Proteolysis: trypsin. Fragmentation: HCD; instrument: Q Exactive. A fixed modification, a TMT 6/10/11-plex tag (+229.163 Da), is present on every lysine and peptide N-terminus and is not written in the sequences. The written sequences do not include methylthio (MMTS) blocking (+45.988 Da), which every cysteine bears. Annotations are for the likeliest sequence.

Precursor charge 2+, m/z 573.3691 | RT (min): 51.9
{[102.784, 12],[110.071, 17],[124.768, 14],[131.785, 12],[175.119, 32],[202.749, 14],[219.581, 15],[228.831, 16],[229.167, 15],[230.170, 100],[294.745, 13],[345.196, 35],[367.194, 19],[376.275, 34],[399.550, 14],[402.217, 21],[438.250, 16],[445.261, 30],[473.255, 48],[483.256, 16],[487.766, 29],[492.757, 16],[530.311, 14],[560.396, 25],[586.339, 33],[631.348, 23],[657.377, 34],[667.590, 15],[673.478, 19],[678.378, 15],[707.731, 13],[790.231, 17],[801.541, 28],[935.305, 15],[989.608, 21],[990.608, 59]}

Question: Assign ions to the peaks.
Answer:
376.275  y1
560.396  y3
673.478  y4
801.541  y6
345.196  b1
402.217  b2
473.255  b3
586.339  b4
657.377  b5
445.261  a3
230.170  whole tag

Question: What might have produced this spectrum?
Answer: DGALALK (99%)